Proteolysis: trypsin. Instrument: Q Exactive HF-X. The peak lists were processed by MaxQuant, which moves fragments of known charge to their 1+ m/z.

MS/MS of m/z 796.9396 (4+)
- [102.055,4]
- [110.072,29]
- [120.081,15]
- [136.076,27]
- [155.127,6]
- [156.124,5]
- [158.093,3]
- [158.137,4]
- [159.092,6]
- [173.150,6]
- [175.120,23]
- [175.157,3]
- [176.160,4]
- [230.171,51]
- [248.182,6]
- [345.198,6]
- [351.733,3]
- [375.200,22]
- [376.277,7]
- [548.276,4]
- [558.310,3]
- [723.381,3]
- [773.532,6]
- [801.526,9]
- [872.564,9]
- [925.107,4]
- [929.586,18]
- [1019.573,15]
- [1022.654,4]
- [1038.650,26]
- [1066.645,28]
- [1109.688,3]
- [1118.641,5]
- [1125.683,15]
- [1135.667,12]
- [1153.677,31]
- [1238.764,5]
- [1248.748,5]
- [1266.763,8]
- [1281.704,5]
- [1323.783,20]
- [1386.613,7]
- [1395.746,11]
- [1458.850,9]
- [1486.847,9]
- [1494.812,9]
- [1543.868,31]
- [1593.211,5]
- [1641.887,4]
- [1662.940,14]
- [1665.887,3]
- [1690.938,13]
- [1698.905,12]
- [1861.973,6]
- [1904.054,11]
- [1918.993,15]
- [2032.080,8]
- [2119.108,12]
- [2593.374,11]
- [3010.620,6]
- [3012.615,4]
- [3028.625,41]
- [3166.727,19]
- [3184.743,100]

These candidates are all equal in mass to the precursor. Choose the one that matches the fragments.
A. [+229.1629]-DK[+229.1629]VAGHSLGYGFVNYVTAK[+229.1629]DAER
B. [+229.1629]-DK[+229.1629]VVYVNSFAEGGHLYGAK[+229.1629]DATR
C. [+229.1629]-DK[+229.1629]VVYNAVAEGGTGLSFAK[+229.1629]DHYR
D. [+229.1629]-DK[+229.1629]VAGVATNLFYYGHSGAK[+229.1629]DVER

Option: A; peptide: [+229.1629]-DK[+229.1629]VAGHSLGYGFVNYVTAK[+229.1629]DAER. Matched b and y ions: 27 for A, 5 for B, 6 for C and 7 for D.

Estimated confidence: firm, 99%
Peaks accounted for:
175.120  y1
375.200  y3
1019.573  y7
1118.641  y8
1281.704  y9
1395.746  y10
1494.812  y11
1641.887  y12
1698.905  y13
1861.973  y14
1918.993  y15
2032.080  y16
2119.108  y17
345.198  b1
351.733  b2 2+
801.526  b3
872.564  b4
929.586  b5
1066.645  b6
1153.677  b7
1266.763  b8
1323.783  b9
1486.847  b10
1543.868  b11
1690.938  b12
1904.054  b14
3010.620  b22
158.093  y1-NH3
1135.667  b7-H2O
1248.748  b8-H2O
773.532  a3
1038.650  a6
1125.683  a7
1238.764  a8
1458.850  a10
1662.940  a12
3184.743  precursor
102.055  imm. E
110.072  imm. H
120.081  imm. F
136.076  imm. Y
230.171  whole tag